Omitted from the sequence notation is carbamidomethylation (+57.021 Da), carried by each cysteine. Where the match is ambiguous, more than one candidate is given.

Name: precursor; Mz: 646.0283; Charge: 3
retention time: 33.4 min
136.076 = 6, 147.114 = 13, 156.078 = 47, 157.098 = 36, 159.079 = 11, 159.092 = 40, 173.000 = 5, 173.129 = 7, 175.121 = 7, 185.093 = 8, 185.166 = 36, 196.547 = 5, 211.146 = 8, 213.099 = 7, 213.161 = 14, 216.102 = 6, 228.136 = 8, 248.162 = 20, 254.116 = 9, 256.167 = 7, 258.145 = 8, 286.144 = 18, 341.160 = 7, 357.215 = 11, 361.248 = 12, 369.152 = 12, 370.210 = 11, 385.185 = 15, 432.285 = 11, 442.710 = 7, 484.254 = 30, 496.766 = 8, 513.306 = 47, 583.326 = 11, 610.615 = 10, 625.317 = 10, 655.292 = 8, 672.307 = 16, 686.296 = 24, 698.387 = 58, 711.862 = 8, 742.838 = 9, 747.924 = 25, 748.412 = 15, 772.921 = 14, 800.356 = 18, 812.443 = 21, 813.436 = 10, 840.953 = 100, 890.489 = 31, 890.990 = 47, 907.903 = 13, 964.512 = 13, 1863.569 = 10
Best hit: GVVGEVPRPEQVQEALTK (99%)
Theoretical neutral mass: 1935.0425 Da; Error: +10.6 ppm; Cleavages seen: 9 of 17
Matched peaks:
y1 147.114
y2 248.162
y3 361.248
y4 432.285
y12²⁺ 698.387
y13²⁺ 747.924
y14²⁺ 812.443
y15²⁺ 840.953
y16²⁺ 890.489
b2 157.098
b3 256.167
int(VGE) 286.144
y16²⁺+i 890.990

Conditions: The enzyme used for digestion was trypsin. Spectra from Q Exactive.